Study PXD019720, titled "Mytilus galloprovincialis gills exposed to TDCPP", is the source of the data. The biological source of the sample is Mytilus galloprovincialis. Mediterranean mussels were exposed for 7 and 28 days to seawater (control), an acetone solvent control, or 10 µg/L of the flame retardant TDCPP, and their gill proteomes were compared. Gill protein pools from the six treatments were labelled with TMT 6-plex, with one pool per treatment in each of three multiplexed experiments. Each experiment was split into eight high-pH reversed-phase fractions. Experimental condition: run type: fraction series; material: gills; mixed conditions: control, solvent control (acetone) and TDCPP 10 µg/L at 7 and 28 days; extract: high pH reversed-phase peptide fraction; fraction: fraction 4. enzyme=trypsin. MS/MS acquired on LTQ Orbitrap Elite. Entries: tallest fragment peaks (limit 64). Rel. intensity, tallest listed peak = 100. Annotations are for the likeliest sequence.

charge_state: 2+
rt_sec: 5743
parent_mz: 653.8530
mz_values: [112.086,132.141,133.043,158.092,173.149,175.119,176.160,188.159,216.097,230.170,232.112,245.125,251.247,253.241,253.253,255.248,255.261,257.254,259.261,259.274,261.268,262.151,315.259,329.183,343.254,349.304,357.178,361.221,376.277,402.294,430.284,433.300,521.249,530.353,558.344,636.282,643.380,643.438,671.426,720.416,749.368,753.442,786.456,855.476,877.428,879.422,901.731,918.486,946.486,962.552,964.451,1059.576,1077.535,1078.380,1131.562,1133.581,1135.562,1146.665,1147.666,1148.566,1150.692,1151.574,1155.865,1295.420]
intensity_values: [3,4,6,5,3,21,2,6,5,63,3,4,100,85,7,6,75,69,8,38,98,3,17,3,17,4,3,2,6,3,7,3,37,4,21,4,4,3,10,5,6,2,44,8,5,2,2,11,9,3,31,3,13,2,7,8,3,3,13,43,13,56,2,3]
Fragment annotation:
175.12	y1
262.15	y2
361.22	y3
521.25	y4
636.28	y5
749.37	y6
964.45	y8
343.25	b1
430.28	b2
558.34	b3
671.43	b4
786.46	b5
946.49	b6
158.09	y1-NH3
245.13	y2-NH3
315.26	a1
402.29	a2
530.35	a3
643.44	a4
918.49	a6
329.18	SQL internal
357.18	QLD internal
112.09	immonium R-NH3
133.04	immonium C(cam)
230.17	cleaved tag
Proposed sequence: (+229.16)-LSQLDC(+57.02)VSR
Chance of being right: 99%
Mods: a TMT 6/10/11-plex tag on the N-terminus and carbamidomethylation on C6; Calculated mass: 1305.6914 Da; Precursor error: +0.1 ppm; Explained intensity: 32%; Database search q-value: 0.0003; Source protein: Adenylate kinase (MGAL_10B092028, A0A8B6H7L7); Residues: 340-348; Precursor neutral mass: 1305.691 Da